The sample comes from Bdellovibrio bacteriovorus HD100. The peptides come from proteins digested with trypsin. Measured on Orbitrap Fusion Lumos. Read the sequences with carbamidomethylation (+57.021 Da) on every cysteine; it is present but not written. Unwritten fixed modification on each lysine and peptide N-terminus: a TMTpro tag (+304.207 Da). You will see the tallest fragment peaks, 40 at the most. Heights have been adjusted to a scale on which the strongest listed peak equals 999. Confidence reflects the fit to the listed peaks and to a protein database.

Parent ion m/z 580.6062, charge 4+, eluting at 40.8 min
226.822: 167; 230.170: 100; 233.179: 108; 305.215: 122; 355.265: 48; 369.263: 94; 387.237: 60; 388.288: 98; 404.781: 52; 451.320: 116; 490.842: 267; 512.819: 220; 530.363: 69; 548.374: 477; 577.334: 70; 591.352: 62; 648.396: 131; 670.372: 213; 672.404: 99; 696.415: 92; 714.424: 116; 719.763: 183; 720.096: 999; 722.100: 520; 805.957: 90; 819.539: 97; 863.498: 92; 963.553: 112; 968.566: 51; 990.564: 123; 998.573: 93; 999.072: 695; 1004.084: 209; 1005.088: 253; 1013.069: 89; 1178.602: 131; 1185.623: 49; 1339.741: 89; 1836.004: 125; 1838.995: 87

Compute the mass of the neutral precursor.
2318.396 Da, the result of (m/z minus 1.00728) times 4.

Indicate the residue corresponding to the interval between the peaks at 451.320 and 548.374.
The peaks are 97.054 apart, matching proline (P) with residue mass 97.053.

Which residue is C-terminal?
Lysine, written K.

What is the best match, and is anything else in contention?
KATDEADKPK
Certainty: secure, 99%

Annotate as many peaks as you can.
y2 (548.374) | y3++ (490.842) | b4++ (512.819) | b7++ (670.372) | y6++ (648.396) | intact tag (305.215) | y1 (451.320) | b1++ (369.263) | b7 (1339.741) | b5++ (577.334) | y2-H2O (530.363) | b8+++ (591.352) | b2++ (404.781)

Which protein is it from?
ABC transporter permease (sufB, Q6MRA6), residues 91 to 100.